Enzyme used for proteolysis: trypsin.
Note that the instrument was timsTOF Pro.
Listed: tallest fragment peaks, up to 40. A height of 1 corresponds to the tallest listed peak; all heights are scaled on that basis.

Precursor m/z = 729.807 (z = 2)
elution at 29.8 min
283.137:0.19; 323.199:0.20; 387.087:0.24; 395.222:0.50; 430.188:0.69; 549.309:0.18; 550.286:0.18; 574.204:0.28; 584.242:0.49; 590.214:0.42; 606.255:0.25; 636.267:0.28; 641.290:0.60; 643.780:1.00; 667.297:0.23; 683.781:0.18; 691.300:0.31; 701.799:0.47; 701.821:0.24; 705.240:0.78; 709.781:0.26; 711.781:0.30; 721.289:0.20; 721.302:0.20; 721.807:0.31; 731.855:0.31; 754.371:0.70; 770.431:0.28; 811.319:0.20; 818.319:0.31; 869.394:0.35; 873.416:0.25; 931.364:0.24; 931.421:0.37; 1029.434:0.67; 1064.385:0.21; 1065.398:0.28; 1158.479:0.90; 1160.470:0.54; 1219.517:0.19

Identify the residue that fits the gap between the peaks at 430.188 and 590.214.
It works out to 160.026, which fits cysteine (C) with carbamidomethylation (residue mass 160.031).

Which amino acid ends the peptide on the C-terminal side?
Lysine, written K.

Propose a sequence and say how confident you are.
GDKEC[Carbamidomethyl]DIMDTFK
Match probability: 99%

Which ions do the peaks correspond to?
y3+ at 395.222 | y5+ at 641.290 | y6+ at 754.371 | y7+ at 869.394 | y8+ at 1029.434 | y9+ at 1158.479 | y10++ at 643.780 | b4+ at 430.188 | b5+ at 590.214 | b6+ at 705.240 | b7+ at 818.319 | b9+ at 1064.385 | b3-H2O+ at 283.137 | b8-H2O+ at 931.364 | b10-H2O++ at 574.204 | p-NH3++ at 721.302 | p-NH3++ iso1 at 721.807

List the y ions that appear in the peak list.
y3, y5, y6, y7, y8, y9 and y10.

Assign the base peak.
The signal at m/z 643.780 corresponds to y10++, namely the last 10 residues (KECDIMDTFK), charge 2+.

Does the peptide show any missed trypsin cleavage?
1, after K3.

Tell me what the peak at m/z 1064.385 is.
Ion: b9+. m/z: 1064.385. Corresponds to the first 9 residues (GDKECDIMD), charge 1+.